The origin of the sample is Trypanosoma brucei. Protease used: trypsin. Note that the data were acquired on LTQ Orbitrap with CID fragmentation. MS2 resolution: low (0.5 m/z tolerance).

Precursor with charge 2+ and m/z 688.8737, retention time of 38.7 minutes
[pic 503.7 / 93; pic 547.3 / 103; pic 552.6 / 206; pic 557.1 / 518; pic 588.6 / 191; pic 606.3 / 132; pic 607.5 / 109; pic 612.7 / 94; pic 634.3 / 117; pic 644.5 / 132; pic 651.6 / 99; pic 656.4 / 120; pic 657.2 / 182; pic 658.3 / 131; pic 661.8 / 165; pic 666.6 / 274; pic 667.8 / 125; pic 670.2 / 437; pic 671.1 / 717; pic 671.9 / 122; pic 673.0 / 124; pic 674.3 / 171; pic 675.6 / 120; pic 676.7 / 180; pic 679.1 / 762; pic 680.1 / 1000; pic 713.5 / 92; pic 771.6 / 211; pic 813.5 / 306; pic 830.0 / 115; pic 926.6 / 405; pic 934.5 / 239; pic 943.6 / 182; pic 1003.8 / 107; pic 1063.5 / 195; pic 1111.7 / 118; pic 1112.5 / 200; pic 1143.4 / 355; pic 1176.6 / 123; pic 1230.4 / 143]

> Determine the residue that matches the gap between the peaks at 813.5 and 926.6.
The peaks are 113.1 apart, matching leucine or isoleucine (L/I) with residue mass 113.1.

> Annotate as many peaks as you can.
y5 = 547.3, y7 = 813.5, y8 = 926.6, y10 = 1112.5, y10^2 = 557.1, b8 = 943.6, b10-H2O = 1111.7, parent-H2O^2 = 680.1

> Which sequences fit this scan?
YTSVIEHLSVTK
Confidence: 0.99

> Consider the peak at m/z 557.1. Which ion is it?
The peak at m/z 557.1 belongs to y10^2, i.e. the last 10 residues (SVIEHLSVTK), charge 2+.